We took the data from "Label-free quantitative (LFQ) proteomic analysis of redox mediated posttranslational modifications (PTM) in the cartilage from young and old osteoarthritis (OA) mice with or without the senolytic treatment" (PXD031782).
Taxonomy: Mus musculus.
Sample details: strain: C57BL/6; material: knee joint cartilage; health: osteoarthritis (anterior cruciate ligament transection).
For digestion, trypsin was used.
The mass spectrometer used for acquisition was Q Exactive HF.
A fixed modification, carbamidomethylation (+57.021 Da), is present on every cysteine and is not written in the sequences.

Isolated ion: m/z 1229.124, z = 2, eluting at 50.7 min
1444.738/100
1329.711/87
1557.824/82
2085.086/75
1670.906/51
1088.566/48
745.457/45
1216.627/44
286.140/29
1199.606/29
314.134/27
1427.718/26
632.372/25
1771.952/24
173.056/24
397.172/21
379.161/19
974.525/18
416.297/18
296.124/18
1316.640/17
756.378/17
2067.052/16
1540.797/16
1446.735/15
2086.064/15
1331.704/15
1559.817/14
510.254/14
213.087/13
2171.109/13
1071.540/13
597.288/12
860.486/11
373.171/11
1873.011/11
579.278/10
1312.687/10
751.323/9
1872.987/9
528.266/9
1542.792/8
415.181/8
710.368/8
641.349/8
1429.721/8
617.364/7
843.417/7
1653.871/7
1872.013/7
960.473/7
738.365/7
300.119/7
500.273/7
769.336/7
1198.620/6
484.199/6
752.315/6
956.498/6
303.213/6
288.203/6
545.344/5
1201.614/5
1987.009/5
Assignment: [Carbamyl]-EISPDTTLLDLQNNDISELRK
Confidence: 0.90
PTMs: carbamylation on the N-terminus
Molecular formula: C103H173N29O40
Residues whose order the peaks leave open: P4-D5, R20-K21
Ions assigned: b1 at 173.056; int(PD) at 213.087; b2 at 286.140; int(PDT-H2O) at 296.124; int(SPD) at 300.119; y2 at 303.213; int(PDT) at 314.134; b3 at 373.171; int(PDTT) at 415.181; y3 at 416.297; int(PDTTL) at 528.266; y4 at 545.344; y5 at 632.372; int(PDTTLL) at 641.349; y6 at 745.457; b7-H2O at 769.336; y7 at 860.486; y8 at 974.525; y9-NH3 at 1071.540; y9 at 1088.566; y10-H2O at 1198.620; y10-NH3 at 1199.606; y10 at 1216.627; y11-NH3 at 1312.687; y11 at 1329.711; y12-NH3 at 1427.718; y12 at 1444.738; y13-NH3 at 1540.797; y13 at 1557.824; y14-NH3 at 1653.871; y14 at 1670.906; y15 at 1771.952; y16 at 1873.011; y18-H2O at 2067.052; y18 at 2085.086